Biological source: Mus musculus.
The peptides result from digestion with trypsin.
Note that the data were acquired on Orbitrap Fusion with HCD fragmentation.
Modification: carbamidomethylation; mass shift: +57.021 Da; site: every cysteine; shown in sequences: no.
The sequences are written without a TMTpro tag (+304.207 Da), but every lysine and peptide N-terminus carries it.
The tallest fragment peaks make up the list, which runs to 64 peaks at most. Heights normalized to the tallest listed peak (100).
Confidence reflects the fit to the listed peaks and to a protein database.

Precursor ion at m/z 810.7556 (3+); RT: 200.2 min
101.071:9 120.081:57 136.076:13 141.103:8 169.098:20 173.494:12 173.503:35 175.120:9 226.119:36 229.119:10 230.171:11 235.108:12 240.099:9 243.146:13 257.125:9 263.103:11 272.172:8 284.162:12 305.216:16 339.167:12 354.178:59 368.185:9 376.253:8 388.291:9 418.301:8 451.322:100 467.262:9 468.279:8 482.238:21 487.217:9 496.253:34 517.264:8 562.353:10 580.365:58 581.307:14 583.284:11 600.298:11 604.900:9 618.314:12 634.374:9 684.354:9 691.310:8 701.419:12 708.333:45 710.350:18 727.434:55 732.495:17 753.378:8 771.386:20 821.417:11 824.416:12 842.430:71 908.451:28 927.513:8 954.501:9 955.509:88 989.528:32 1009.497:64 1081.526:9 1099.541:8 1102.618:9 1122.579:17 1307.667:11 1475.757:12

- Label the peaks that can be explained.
  955.509 [b6] | 842.430 [b5] | 1009.497 [y9] | 354.178 [int(PAGQ)] | 708.333 [y6] | 226.119 [int(PAG)] | 496.253 [y4] | 908.451 [y8] | 771.386 [b4] | 1122.579 [y10] | 305.216 [cleaved tag] | 136.076 [imm Y] | 824.416 [b5-H2O] | 1475.757 [y14] | 1307.667 [y12] | 821.417 [y7] | 175.120 [y1] | 467.262 [int(PAGQL)] | 257.125 [int(AGQ)] | 684.354 [b3] | 101.071 [imm Q] | 691.310 [y6-NH3] | 927.513 [a6] | 753.378 [b4-H2O] | 468.279 [b1]

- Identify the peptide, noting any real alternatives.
  YESSALPAGQLTSLPDYASR - 0.99

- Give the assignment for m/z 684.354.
  The peak at m/z 684.354 is b3: the first 3 residues (YES), charge 1+.